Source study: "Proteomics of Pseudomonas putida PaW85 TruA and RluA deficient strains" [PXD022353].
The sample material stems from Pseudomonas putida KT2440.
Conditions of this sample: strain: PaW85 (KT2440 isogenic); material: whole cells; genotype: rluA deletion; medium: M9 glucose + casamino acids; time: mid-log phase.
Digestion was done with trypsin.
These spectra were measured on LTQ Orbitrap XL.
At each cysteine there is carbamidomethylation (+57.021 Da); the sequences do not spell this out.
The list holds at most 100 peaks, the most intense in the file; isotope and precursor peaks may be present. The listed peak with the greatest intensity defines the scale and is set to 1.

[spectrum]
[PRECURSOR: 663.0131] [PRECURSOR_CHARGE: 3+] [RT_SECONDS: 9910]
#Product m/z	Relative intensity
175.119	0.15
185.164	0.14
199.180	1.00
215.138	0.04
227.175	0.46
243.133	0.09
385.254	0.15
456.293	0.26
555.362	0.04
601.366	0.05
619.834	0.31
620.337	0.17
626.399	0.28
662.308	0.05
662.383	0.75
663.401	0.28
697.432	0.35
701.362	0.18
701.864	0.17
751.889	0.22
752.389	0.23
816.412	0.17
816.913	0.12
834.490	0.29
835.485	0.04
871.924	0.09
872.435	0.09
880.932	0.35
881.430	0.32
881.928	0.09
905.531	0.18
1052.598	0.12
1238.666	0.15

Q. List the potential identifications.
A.
* ILEETYGEFAHAAVAPLR (99%)

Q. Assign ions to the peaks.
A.
- y1, 175.119
- a2, 199.180
- internal LE-28, 215.138
- b2, 227.175
- internal LE, 243.133
- y3, 385.254
- y4, 456.293
- y5, 555.362
- y12^2, 619.834
- y12^2 iso1, 620.337
- y6, 626.399
- y7, 697.432
- y13^2, 701.362
- y13^2 iso1, 701.864
- y14^2, 751.889
- y14^2 iso1, 752.389
- y15^2, 816.412
- y15^2 iso1, 816.913
- y8, 834.490
- y16-18^2, 871.924
- y16^2, 880.932
- y16^2 iso1, 881.430
- y16^2 iso2, 881.928
- y9, 905.531
- y10, 1052.598
- y12, 1238.666

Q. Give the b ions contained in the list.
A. b2.

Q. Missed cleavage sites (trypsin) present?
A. No missed sites.

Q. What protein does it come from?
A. Threonine synthase (thrC, Q88MU7), residues 75 to 92.